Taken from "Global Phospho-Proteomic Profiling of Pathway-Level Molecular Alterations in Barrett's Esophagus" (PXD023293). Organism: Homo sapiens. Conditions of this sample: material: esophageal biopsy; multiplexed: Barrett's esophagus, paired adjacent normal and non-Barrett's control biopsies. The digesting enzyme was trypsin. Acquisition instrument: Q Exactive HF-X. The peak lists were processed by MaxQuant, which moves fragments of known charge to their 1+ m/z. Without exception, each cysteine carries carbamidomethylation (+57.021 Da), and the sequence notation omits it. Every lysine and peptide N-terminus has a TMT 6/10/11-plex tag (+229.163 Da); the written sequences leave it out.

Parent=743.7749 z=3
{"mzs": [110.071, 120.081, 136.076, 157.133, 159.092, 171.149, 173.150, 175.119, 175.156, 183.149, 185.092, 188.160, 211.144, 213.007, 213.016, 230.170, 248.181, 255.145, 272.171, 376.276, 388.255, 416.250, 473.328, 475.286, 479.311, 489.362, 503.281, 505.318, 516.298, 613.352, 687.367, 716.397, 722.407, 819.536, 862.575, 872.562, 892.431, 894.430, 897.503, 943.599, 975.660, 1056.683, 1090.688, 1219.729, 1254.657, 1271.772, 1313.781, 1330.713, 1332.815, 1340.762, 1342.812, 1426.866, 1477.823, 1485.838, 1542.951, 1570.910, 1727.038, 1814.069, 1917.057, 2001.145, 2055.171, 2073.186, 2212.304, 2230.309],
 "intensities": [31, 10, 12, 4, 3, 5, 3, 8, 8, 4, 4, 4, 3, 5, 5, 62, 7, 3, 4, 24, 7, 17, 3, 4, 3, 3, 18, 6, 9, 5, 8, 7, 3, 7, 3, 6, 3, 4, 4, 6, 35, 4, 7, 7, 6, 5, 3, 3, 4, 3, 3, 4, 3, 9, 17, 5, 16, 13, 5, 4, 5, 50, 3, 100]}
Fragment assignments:
376.276  y1
505.318  y2
862.575  y3
975.660  y4
1090.688  y5
1219.729  y6
1332.815  y7
1542.951  y9
1727.038  y11
1814.069  y12
416.250  b1
503.281  b2
687.367  b4
897.503  b6
1254.657  b9
388.255  a1
475.286  a2
159.092  imm(W)
230.170  whole tag
Top hit: WSPSPLIEDLKEK
Match confidence: 0.99
Calculated monoisotopic mass: 2228.3025 Da | Error: +0.2 ppm | Intensity explained: 40% | Cleavages seen: 10 of 12 | Source protein: Acyl-CoA dehydrogenase family member 10 (ACAD10, Q6JQN1) | Taxon: Homo sapiens | Precursor neutral mass: 2228.303 Da | Order not fixed by the main ion series: P3-S4, P5-L6